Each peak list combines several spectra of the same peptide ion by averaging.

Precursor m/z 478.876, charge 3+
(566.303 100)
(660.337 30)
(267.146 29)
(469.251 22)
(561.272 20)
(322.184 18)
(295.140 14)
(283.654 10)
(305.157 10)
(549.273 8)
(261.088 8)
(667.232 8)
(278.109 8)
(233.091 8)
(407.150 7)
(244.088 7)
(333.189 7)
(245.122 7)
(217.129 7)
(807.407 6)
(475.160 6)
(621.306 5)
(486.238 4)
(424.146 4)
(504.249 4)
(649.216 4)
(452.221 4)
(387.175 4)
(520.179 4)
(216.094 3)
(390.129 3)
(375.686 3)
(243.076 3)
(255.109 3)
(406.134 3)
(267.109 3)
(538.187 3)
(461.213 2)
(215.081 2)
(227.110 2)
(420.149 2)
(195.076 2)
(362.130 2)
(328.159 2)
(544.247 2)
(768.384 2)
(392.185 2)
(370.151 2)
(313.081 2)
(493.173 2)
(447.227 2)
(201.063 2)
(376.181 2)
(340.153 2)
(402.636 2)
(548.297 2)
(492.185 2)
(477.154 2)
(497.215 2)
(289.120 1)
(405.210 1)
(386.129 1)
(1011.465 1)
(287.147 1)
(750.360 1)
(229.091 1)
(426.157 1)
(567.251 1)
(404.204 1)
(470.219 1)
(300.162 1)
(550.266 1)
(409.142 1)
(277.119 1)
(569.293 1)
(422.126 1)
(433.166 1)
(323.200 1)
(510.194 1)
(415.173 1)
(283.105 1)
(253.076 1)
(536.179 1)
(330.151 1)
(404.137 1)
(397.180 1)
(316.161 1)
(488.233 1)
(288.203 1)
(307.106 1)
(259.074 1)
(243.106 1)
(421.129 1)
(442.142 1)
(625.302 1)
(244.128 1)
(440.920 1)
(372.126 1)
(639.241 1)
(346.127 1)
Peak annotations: 322.184 = y2 +FR; 469.251 = y3 +F; 566.303 = y4 +P; 283.654 = y4 2+; 768.384 = y5 +W(+15.99); 1011.465 = y7 +NE; 261.088 = b2 +EM; 424.146 = b3 +Y; 538.187 = b4 +N; 667.232 = b5 +E; 305.157 = y2-NH3; 452.221 = y3-NH3; 548.297 = y4-H2O; 549.273 = y4-NH3; 376.181 = y5-NH3 2+; 243.076 = b2-H2O; 406.134 = b3-H2O; 520.179 = b4-H2O; 649.216 = b5-H2O; 233.091 = a2; 510.194 = a4; 639.241 = a5; 216.094 = internal NE-CO; 217.129 = internal PF-CO; 244.088 = internal NE; 245.122 = internal PF; 267.146 = internal FF-CO; 278.109 = internal YN; 295.140 = internal FF; 407.150 = internal YNE
Candidate sequences:
1) EMYNEW(+15.99)PFFR [99%]
Calculated monoisotopic mass: 1433.6074 Da | Cleavages seen: 7 of 9 | Stretches of unproven order: E1-M2, F9-R10

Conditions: Taxon: Zea mays. Which fragmentation method? CID.